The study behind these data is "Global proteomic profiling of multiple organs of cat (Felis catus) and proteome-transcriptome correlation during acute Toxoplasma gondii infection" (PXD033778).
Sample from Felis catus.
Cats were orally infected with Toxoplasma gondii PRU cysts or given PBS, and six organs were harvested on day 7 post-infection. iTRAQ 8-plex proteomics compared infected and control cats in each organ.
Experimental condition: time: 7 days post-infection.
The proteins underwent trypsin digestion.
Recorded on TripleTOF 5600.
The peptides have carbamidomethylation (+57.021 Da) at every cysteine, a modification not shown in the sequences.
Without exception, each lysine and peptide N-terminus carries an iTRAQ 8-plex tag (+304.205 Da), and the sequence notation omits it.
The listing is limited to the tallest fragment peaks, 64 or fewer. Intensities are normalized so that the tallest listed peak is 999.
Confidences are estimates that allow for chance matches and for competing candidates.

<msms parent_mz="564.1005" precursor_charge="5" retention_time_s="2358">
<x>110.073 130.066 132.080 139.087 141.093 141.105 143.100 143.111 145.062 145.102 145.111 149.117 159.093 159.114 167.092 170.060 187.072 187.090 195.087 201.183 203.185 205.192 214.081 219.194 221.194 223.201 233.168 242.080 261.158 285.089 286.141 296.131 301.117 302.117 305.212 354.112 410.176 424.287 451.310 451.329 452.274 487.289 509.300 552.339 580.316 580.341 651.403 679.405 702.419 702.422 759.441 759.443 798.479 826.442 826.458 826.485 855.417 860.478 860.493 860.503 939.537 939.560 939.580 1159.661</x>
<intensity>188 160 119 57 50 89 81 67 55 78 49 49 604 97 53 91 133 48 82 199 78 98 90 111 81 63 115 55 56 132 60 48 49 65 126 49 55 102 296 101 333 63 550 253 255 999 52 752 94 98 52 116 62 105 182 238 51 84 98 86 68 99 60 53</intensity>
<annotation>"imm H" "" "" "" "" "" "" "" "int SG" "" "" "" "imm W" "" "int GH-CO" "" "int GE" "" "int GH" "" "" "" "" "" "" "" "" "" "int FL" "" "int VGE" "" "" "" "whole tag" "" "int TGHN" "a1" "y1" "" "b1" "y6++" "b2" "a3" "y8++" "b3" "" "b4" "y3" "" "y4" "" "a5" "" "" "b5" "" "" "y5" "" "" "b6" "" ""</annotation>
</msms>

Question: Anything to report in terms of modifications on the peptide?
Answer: No, none.

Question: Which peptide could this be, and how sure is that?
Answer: FGAVFLWDSGSSVGEITGHNK (99%)

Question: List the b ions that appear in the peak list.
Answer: b1, b2, b3, b4, b5 and b6.

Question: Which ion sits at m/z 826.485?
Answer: m/z 826.485 = b5; the first 5 residues (FGAVF), charge 1+.

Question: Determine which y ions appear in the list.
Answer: y1, y3, y4, y5, y6 and y8.